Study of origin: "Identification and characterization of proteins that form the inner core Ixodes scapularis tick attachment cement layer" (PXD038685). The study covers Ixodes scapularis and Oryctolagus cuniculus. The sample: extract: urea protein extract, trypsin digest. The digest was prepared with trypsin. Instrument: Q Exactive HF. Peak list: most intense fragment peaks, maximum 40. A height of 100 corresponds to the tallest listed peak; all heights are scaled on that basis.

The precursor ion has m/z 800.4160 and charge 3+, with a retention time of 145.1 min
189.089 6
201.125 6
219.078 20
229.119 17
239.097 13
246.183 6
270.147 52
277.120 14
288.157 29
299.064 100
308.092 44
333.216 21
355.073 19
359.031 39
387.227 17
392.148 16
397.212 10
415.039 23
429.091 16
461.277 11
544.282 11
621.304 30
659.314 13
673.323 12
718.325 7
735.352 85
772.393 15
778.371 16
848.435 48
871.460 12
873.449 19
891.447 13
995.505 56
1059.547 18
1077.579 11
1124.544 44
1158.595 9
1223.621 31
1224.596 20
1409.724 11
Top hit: TSVVFEDIVSVVEFINC[+57.0215]QSVK (99%)
Mods: carbamidomethylation on C17
Elemental formula: C107H171N25O35S
Precursor error: +7.1 ppm
Share of listed intensity explained: 60%
Bond coverage: 15 of 20
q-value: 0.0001
Species: Ixodes scapularis
Measured neutral mass: 2398.226 Da
Ion assignments:
b2	189.089
internal-DI-CO	201.125
internal-DI	229.119
y2	246.183
b3-H2O	270.147
internal-FE	277.120
b3	288.157
y3	333.216
b4	387.227
internal-FED	392.148
y4	461.277
y5	621.304
y6-NH3	718.325
y6	735.352
b7	778.371
y7	848.435
b8-H2O	873.449
b8	891.447
y8	995.505
b10-H2O	1059.547
y9	1124.544
y10	1223.621
y12	1409.724